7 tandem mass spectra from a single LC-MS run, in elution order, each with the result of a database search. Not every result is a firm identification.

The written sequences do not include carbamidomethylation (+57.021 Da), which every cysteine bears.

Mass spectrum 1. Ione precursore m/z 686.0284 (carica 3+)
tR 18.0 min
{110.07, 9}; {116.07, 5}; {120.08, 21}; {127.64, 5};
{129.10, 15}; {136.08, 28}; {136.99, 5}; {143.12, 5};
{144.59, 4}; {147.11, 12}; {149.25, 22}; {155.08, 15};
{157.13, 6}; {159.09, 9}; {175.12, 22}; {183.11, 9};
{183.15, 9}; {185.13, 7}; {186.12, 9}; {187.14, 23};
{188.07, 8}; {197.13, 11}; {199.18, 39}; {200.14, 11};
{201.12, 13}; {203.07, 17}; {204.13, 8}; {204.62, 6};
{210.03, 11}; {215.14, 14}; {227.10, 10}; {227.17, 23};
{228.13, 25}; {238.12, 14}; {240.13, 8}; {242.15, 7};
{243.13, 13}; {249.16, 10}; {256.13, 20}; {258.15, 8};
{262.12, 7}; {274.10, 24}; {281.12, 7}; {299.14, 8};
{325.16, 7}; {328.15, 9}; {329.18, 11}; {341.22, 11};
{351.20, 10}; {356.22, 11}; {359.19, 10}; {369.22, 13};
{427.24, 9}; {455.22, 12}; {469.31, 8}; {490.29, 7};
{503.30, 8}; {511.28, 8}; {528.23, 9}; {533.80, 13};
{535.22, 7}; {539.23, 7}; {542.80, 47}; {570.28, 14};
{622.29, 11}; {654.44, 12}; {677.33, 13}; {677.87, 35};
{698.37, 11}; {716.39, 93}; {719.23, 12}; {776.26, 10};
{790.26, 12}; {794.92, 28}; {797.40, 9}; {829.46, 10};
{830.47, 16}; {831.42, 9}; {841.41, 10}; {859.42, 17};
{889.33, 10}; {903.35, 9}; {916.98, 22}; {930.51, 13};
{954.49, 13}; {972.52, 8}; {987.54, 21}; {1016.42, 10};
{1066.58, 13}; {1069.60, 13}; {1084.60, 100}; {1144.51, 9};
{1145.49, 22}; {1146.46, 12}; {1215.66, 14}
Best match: SDALSGSLAGIPGTLPETLEK
Confidence: 75%
Other possibilities: SDALSGSLAGLPGTLPETLEK (confidence 20%)
Precursor neutral mass: 2055.063 Da
Annotation (top candidate):
147.11 y1
490.29 y4
716.39 y6
829.46 y7
930.51 y8
987.54 y9
1084.60 y10
542.80 y10(2+)
203.07 b2
274.10 b3
859.42 b10
129.10 y1-H2O
258.15 y2-H2O
698.37 y6-H2O
1066.58 y10-H2O
533.80 y10-H2O(2+)
841.41 b10-H2O
954.49 b11-H2O
831.42 a10
238.12 int PGT-H2O
242.15 int LAG
256.13 int PGT
328.15 int PET
329.18 int ALSG
369.22 int IPGT
570.28 int PETLE

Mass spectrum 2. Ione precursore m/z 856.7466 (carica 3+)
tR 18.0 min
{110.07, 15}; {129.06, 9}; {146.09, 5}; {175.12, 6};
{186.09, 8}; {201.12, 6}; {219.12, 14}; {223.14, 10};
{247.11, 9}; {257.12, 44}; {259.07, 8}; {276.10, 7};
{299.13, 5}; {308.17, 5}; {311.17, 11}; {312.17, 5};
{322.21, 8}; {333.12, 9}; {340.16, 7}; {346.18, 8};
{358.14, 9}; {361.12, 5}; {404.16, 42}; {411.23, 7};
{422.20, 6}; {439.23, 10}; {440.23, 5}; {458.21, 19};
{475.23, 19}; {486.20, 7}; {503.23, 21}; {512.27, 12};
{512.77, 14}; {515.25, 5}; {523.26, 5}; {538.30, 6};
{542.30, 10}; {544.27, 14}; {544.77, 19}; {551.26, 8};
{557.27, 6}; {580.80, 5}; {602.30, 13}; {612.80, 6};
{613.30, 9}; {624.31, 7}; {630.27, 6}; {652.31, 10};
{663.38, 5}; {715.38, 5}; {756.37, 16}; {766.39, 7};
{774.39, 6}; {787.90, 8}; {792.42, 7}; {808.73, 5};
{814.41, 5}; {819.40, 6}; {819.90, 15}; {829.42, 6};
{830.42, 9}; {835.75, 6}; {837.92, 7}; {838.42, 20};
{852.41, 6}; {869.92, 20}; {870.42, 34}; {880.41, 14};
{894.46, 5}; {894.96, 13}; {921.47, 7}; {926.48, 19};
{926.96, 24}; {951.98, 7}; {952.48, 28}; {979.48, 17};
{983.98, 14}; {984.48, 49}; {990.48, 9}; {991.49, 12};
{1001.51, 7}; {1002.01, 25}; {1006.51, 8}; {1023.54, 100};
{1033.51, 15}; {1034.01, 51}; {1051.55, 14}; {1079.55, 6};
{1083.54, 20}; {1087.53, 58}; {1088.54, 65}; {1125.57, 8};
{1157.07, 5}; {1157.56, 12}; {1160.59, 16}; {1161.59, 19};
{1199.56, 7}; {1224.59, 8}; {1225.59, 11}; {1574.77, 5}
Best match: AGQM(ox)VVDITGGEGIHPPNLM(ox)VGGMR
Confidence: 75%
Other possibilities: AGQM(ox)VVDITGGEGIHPPNLMVGGM(ox)R (confidence 25%)
Precursor neutral mass: 2567.218 Da
Annotation (top candidate):
175.12 y1
990.48 y9
1087.53 y10
544.27 y10(2+)
1224.59 y11
612.80 y11(2+)
819.40 y16(2+)
869.92 y17(2+)
983.98 y19(2+)
1033.51 y20(2+)
129.06 b2
257.12 b3
404.16 b4
503.23 b5
602.30 b6
830.42 b8
951.98 b19(2+)
926.48 y9-CH4SO
1023.54 y10-CH4SO
512.27 y10-CH4SO(2+)
1160.59 y11-CH4SO
580.80 y11-CH4SO(2+)
837.92 y17-CH4SO(2+)
1001.51 y20-CH4SO(2+)
340.16 b4-CH4SO
439.23 b5-CH4SO
486.20 b5-NH3
538.30 b6-CH4SO
475.23 a5
308.17 int GIH
333.12 int GQM(ox)
346.18 int M(ox)VV
110.07 imm(H)
512.77 y10-CH4SO(2+)+i
613.30 y11(2+)+i
870.42 y17(2+)+i
1088.54 y10+i
1161.59 y11-CH4SO+i
1225.59 y11+i

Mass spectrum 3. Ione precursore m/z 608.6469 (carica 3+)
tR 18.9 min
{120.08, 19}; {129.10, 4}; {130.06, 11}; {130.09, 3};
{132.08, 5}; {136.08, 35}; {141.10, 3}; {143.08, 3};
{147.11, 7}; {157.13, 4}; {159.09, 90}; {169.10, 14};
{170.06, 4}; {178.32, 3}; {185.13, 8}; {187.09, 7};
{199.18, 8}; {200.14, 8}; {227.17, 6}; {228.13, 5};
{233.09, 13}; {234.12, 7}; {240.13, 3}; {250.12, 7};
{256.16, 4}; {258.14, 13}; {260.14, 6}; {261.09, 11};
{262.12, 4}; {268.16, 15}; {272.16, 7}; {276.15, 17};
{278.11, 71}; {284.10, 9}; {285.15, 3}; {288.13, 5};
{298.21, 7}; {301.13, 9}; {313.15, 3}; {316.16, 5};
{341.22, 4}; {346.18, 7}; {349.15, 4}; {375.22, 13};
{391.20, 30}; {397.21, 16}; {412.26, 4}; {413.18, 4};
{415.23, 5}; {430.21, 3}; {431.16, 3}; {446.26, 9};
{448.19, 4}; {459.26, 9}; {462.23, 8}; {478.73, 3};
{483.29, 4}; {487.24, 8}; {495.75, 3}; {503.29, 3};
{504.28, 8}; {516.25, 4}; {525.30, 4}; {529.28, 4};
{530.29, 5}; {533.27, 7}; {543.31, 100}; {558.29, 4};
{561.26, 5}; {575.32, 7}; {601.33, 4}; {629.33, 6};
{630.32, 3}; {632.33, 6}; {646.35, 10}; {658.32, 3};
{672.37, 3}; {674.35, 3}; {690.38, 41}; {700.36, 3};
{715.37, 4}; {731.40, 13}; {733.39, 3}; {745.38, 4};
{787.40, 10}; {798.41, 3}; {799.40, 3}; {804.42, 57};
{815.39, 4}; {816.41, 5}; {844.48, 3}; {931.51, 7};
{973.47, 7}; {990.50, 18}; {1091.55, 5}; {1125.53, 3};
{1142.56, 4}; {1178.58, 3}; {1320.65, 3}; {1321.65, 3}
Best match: YNIIAASTWNFPAVEK
Confidence: 99%
Modifications: none
Calculated mass: 1822.9254 Da
Precursor neutral mass: 1822.919 Da
Annotation:
147.11 y1
276.15 y2
375.22 y3
446.26 y4
543.31 y5
272.16 y5(2+)
690.38 y6
804.42 y7
990.50 y8
495.75 y8(2+)
1091.55 y9
1178.58 y10
1320.65 y12
278.11 b2
391.20 b3
504.28 b4
575.32 b5
646.35 b6
733.39 b7
129.10 y1-H2O
130.09 y1-NH3
258.14 y2-H2O
525.30 y5-H2O
672.37 y6-H2O
787.40 y7-NH3
973.47 y8-NH3
487.24 y8-NH3(2+)
261.09 b2-NH3
558.29 b5-NH3
629.33 b6-NH3
715.37 b7-H2O
250.12 a2
141.10 int PA-CO
143.08 int AA
157.13 int IA-CO
169.10 int PA
185.13 int IA
199.18 int II-CO
200.14 int NI-CO
227.17 int II
228.13 int NI
234.12 int NF-CO
256.16 int IAA
260.14 int TW-CO
262.12 int NF
268.16 int PAV
288.13 int TW
298.21 int IIA
301.13 int WN
316.16 int FPA
341.22 int NII
397.21 int PAVE
412.26 int NIIA
430.21 int NFPA
120.08 imm(F)
136.08 imm(Y)
159.09 imm(W)
1321.65 y12+i

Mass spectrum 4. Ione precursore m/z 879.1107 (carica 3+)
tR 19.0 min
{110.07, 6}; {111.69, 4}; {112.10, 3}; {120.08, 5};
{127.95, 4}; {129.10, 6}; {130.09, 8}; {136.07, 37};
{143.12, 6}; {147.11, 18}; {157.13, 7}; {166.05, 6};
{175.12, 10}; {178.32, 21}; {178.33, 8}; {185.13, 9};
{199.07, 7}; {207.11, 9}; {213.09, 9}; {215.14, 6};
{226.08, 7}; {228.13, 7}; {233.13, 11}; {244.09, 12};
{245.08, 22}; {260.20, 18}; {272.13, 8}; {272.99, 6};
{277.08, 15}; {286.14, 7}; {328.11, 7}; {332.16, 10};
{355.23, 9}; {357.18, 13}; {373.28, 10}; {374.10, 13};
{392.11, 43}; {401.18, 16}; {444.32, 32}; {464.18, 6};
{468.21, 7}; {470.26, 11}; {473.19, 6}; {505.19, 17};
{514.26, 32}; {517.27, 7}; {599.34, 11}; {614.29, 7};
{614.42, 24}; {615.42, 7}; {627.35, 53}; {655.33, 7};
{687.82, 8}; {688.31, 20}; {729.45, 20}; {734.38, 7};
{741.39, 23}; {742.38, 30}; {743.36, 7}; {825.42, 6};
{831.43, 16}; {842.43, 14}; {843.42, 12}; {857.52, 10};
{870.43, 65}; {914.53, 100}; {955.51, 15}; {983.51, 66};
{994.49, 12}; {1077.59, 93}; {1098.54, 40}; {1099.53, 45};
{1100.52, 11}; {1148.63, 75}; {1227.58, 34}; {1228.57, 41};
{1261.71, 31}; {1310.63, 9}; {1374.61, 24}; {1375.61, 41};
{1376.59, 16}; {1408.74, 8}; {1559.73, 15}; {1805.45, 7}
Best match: RDELLNEIDEM(ox)IAYGQDGIALIK
Confidence: 99%
Modifications: oxidation on M11
Calculated mass: 2634.3211 Da
Precursor neutral mass: 2634.310 Da
Annotation:
147.11 y1
260.20 y2
373.28 y3
444.32 y4
614.42 y6
729.45 y7
914.53 y9
1077.59 y10
1148.63 y11
1261.71 y12
1408.74 y13
272.13 b2
401.18 b3
514.26 b4
627.35 b5
741.39 b6
870.43 b7
983.51 b8
1098.54 b9
1227.58 b10
614.29 b10(2+)
1374.61 b11
687.82 b11(2+)
129.10 y1-H2O
130.09 y1-NH3
599.34 a5
842.43 a7
955.51 a8
157.13 int IA-CO
185.13 int IA
226.08 int NE-H2O
228.13 int LN
244.09 int NE
245.08 int DE
277.08 int EM(ox)
332.16 int M(ox)IA
355.23 int GIAL
357.18 int LNE
374.10 int DEM(ox)-H2O
392.11 int DEM(ox)
464.18 int YGQD
470.26 int ELLN
505.19 int IDEM(ox)
136.07 imm(Y)
1099.53 b9+i

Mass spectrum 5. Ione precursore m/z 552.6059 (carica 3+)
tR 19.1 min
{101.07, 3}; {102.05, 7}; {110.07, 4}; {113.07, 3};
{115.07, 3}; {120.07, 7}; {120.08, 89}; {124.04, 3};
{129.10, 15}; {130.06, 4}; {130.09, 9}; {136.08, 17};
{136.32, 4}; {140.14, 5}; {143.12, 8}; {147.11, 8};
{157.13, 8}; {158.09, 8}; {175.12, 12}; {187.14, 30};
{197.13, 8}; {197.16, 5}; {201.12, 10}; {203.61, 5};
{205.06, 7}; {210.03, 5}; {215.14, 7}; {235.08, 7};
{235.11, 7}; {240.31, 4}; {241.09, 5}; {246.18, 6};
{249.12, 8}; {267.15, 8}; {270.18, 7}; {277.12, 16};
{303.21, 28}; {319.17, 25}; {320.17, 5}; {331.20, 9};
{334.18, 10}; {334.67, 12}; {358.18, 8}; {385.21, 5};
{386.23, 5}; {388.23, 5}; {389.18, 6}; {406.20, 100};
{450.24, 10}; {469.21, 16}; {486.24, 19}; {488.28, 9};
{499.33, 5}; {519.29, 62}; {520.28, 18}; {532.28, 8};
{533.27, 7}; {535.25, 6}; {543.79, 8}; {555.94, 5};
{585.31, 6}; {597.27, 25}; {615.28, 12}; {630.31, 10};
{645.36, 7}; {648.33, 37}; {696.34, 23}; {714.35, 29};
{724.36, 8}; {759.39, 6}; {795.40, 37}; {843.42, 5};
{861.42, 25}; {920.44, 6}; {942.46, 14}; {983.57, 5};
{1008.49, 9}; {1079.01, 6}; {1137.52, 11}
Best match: EPIM(ox)QVFFEISGSR
Confidence: 99%
Modifications: oxidation on M4
Calculated mass: 1654.8025 Da
Precursor neutral mass: 1654.796 Da
Annotation:
175.12 y1
319.17 y3
406.20 y4
203.61 y4(2+)
519.29 y5
648.33 y6
795.40 y7
942.46 y8
615.28 b5
714.35 b6
861.42 b7
1008.49 b8
1137.52 b9
158.09 y1-NH3
389.18 y4-NH3
630.31 y6-H2O
469.21 b4-H2O
597.27 b5-H2O
696.34 b6-H2O
843.42 b7-H2O
102.05 a1
201.12 int IS
249.12 int FE-CO
277.12 int FE
358.18 int PIM(ox)
486.24 int PIM(ox)Q
101.07 imm(Q)
120.08 imm(F)

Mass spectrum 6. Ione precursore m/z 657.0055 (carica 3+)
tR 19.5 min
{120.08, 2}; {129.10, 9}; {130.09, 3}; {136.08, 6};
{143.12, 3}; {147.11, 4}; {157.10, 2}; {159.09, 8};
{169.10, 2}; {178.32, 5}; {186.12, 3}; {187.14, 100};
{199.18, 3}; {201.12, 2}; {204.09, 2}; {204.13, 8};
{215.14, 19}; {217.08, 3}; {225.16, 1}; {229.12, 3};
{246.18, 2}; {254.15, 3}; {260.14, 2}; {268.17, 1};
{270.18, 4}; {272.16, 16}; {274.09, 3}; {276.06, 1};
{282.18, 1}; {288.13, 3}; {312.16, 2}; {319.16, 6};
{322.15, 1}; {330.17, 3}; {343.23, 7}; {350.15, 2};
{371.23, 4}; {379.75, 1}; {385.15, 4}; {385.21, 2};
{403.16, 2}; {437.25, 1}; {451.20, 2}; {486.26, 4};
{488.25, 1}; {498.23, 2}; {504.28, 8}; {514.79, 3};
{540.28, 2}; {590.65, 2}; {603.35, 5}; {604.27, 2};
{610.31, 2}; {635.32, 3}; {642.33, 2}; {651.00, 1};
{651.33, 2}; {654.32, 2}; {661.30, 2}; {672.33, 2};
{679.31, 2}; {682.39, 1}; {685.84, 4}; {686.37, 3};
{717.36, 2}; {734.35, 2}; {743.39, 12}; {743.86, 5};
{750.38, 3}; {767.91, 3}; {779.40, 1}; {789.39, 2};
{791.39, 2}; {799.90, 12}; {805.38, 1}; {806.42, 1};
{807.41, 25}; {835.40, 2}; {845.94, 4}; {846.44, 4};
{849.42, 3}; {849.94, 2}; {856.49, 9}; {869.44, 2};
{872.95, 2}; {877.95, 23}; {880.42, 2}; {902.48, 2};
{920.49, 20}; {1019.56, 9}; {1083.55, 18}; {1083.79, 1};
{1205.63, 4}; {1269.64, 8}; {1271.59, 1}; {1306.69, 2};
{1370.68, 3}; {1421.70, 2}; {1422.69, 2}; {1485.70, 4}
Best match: no peptide assigned
Precursor neutral mass: 1967.995 Da

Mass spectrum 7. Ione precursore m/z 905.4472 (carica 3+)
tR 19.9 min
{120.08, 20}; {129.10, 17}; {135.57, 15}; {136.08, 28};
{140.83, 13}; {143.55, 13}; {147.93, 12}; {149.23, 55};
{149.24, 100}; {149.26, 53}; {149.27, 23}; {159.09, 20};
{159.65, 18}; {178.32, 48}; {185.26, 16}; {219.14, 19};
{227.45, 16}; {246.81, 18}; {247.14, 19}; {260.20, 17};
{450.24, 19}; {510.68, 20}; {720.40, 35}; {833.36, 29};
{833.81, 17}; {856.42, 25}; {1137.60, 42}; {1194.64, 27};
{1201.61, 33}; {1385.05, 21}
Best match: VFLDENDVVLCESPTYLGAINAFK
Confidence: 60%
Precursor neutral mass: 2713.320 Da
Annotation:
720.40 y7
1194.64 y11
247.14 b2
833.36 b7
129.10 y1-H2O
120.08 imm(F)
136.08 imm(Y)

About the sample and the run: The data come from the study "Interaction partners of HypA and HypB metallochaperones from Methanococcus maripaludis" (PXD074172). Material from Methanococcus maripaludis was analysed. The study identifies proteins that interact with the nickel metallochaperones HypA and HypB in the methanogen Methanococcus maripaludis. Strep-tagged HypA or HypB was overexpressed in M. maripaludis and affinity purified, and co-purifying proteins were identified by LC-MS/MS. Experimental condition: material: Strep-Tactin affinity-purified protein complexes. Cleavage enzyme: trypsin. Instrument of acquisition: Orbitrap Fusion Lumos.